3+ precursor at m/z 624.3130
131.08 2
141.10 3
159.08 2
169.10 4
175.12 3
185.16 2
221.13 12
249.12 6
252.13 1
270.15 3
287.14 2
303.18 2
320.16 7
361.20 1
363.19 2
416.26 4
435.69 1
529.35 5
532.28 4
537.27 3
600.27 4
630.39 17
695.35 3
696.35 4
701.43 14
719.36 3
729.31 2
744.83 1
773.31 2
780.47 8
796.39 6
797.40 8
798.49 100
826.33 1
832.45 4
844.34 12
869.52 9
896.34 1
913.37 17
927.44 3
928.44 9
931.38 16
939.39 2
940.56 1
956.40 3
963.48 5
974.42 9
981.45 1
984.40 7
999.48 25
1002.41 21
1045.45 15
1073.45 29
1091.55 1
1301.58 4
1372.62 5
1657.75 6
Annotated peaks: 131.08 is internal-SA-CO; 141.10 is internal-AP-CO; 159.08 is internal-SA; 169.10 is internal-AP; 175.12 is y1; 252.13 is internal-PAT-H2O; 270.15 is internal-PAT; 303.18 is y2; 416.26 is y3; 529.35 is y4; 600.27 is b5; 630.39 is y5; 701.43 is y6; 729.31 is b6; 780.47 is y7-H2O; 798.49 is y7; 826.33 is b7-H2O; 844.34 is b7; 869.52 is y8; 913.37 is b8-H2O; 931.38 is b8; 940.56 is y9; 974.42 is a9; 984.40 is b9-H2O; 1002.41 is b9; 1045.45 is a10; 1073.45 is b10
Best candidate: AQREDEDSAAPATLLQR
Estimated confidence: 99%
Lower-ranked matches: none in contention
Share of listed intensity explained: 70%
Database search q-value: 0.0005
Source protein: ATP-binding cassette sub-family F member 1 (LOC113492531, A0A7E5VC04)
Residues: 653-669
Measured neutral mass: 1869.917 Da

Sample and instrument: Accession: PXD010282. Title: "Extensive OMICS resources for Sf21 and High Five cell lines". The study's record names Spodoptera frugiperda and Trichoplusia ni. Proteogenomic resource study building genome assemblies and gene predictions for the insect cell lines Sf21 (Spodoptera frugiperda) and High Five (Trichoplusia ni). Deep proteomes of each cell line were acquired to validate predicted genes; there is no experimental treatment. Sample details: strain: High Five; material: cells; extract: tryptic peptides, high pH reversed-phase prefractionated; method: MaxQuant Andromeda peak list, HCD FTMS. The proteins underwent trypsin digestion. Peaks come from MaxQuant's processed lists, in which most multiply charged fragments are given as 1+.